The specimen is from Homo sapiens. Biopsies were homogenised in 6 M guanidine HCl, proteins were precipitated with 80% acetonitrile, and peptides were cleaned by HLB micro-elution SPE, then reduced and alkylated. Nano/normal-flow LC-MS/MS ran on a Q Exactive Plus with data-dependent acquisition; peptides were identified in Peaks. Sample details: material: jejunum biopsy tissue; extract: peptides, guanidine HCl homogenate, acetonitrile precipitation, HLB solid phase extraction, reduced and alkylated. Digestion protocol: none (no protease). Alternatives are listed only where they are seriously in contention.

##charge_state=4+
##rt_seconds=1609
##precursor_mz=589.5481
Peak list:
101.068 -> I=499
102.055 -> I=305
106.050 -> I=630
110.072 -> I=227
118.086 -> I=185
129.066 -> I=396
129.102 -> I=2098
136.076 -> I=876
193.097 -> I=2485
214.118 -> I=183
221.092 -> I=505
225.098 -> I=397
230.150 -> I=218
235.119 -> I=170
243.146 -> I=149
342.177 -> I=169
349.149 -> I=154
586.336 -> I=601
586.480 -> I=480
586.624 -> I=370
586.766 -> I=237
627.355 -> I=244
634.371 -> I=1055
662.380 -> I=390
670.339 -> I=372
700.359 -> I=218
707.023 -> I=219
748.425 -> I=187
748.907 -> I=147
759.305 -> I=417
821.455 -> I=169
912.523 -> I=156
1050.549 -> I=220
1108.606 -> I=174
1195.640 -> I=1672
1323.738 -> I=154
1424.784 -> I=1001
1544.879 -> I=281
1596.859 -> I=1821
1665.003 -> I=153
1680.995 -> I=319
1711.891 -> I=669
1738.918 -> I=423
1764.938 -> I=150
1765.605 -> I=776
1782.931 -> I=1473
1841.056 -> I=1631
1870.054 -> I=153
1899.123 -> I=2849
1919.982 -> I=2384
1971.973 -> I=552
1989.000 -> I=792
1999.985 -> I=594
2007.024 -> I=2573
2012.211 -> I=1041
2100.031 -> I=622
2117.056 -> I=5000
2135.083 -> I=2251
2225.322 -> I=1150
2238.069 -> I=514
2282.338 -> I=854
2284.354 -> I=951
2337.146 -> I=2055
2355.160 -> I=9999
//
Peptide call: GYQSHADTATKSGSTTKNRFVV
Reliability: very strong, 99%
Mods: none; Elemental formula: C100H159N31O35; Precursor mass error: +0.8 ppm; Intensity explained: 63%; Bond coverage: 13 of 21; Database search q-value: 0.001; Protein: Eukaryotic translation initiation factor 4E (EIF4E, P06730); Position in protein: 196-217; Taxon: Homo sapiens
Ion assignments:
2355.16 prec+
2117.06 y(20)-H2O+
2007.02 y(19)+
193.10 a(2)+
1919.98 y(18)+
2135.08 y(20)+
1596.86 y(15)+
1195.64 y(11)+
1782.93 y(17)+
634.37 y(5)+
1424.78 y(13)+
136.08 imm(Y)
1989.00 y(19)-H2O+
1711.89 y(16)+
2238.07 b(21)+
221.09 b(2)+
759.31 b(7)+
225.10 int. SH
662.38 y(12)++
110.07 imm(H)
230.15 int. TK
748.43 y(14)++
118.09 y(1)+
1108.61 y(10)+
1323.74 y(12)+
349.15 b(3)+
1764.94 y(17)-H2O+
243.15 int. KN